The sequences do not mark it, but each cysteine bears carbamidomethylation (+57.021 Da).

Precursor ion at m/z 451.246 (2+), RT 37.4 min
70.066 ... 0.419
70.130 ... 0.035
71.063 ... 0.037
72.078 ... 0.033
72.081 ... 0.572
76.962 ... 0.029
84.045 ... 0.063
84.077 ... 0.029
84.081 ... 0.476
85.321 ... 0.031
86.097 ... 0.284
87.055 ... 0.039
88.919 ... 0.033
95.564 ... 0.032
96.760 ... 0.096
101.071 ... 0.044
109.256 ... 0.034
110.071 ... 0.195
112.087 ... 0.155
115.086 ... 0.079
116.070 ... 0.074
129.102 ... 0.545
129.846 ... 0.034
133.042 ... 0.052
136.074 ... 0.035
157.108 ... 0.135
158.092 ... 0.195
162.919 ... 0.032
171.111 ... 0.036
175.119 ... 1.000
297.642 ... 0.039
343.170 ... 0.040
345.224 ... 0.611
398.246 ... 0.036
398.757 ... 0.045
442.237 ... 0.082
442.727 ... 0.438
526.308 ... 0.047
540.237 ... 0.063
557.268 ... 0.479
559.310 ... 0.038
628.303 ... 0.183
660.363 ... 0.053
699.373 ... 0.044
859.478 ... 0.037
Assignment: RGEVDAVR [98%]
PTMs: none
Chemical formula: C36H64N14O13
Share of listed intensity explained: 58%
Backbone bonds with an ion: 5 of 7
Protein match: Uncharacterized protein (TRIADDRAFT_21132, B3RNY6)
Residues: 95-102
Observed mass: 900.477 Da
Residues the ladder does not order: R1-E3
Peaks accounted for: 175.119 (y1); 345.224 (y3); 559.310 (y5); 343.170 (b3); 442.237 (b4); 557.268 (b5); 628.303 (b6); 157.108 (y1-H2O); 158.092 (y1-NH3); 540.237 (b5-NH3); 442.727 (prec-NH3 2+); 171.111 (internal-AV); 72.081 (imm V); 84.045 (imm E-H2O); 112.087 (imm R-NH3)

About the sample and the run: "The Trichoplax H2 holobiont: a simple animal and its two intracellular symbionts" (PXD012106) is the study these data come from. Sample origin: Trichoplax sp. H2. Conditions of this sample: material: whole animals. enzyme=trypsin. Instrument: Q Exactive (fragmentation by HCD).